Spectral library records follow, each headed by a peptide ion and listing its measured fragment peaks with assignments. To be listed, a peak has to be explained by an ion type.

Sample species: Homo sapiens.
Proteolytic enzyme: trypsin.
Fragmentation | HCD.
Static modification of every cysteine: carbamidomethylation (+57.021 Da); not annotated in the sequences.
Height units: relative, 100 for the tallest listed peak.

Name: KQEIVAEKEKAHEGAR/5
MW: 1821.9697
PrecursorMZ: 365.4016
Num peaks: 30
112.0868 11 imm(R-NH3)
143.1178 30 VA-CO internal
171.1127 15 VA internal
175.1189 64 y1
240.1342 32 b2-NH3
257.1610 18 b2
258.1453 11 EK internal
285.1440 11 y5++
303.1768 21 y3
342.5211 11 y9+++
368.1930 14 b3-H2O
369.1765 15 b3-NH3
384.7104 12 y7++
385.5359 13 y10+++
386.2024 39 b3
409.2135 100 y11+++
432.2202 35 y4
440.2248 10 y8-H2O++
442.2370 23 y12+++
449.2292 20 y8++
458.2239 11 AEKE internal
499.2867 35 b4
513.2773 72 y9++
568.7952 18 y10-H2O++
569.2757 26 y5
577.8000 23 y10++
613.3181 28 y11++
640.3163 30 y6
768.4115 12 y7
897.4544 22 y8
Estimated probability: 99%

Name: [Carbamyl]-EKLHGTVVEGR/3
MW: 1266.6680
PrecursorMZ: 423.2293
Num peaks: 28
141.0657 8 GT-H2O internal
145.0605 11 a1
158.0922 11 y1-NH3
159.0762 11 GT internal
173.0554 7 b1
175.1185 20 y1
187.0710 9 EG internal
195.0874 6 HG internal
201.1230 5 TV internal
215.1132 5 y2-NH3
223.1544 5 LH-CO internal
230.6288 7 y4++
232.1397 49 y2
251.1498 14 LH internal
276.1496 9 b4++
343.1714 10 y3-H2O
344.1568 5 y3-NH3
361.1821 82 y3
418.7212 11 y8-H2O++
427.7262 22 y8++
443.2237 5 y4-NH3
460.2500 100 y4
548.3175 5 y10++
559.3182 31 y5
660.3658 15 y6
699.3756 6 y7-H2O
717.3871 30 y7
854.4487 6 y8
Estimated probability: 99%

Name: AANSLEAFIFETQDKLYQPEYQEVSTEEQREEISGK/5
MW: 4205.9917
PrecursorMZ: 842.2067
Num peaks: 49
120.0804 56 imm(F)
129.1019 36 y1-H2O
136.0754 79 imm(Y)
143.0812 20 b2
147.1128 14 y1
199.1075 26 PE-CO internal
201.1229 17 SL internal
202.0824 13 NS internal
204.1338 21 y2
227.1022 61 PE internal
258.1081 15 QE internal
277.1179 20 FE internal
291.1657 54 y3
292.1288 29 YQ internal
326.1448 18 b4-H2O
344.1567 21 b4
348.1547 17 EAF internal
390.1649 17 PEY internal
404.2499 17 y4
421.1722 22 EYQ internal
439.2283 23 b5-H2O
518.2230 20 YQPE internal
569.2559 15 b6-NH3
586.2811 16 b6
640.2936 22 b7-NH3
647.2668 14 PEYQE internal
653.3159 14 y11++
657.3199 26 b7
696.8332 58 y12++
713.3335 34 y18+++
746.3668 44 y13++
776.3902 13 a8
786.3768 13 b8-H2O
787.3625 22 b8-NH3
804.3860 28 b8
810.8878 44 y14++
811.3907 49 y14++ isotope
865.9099 14 y15-H2O++
866.4061 34 y15-NH3++
874.9150 43 y15++
917.4727 15 b9
956.4445 66 y16++
1069.4956 100 y18++
1075.5353 17 y9
1097.5065 12 y27+++
1305.6215 14 y11
1392.6537 43 y12
1491.7266 24 y13
1620.7548 19 y14
Estimated probability: 99%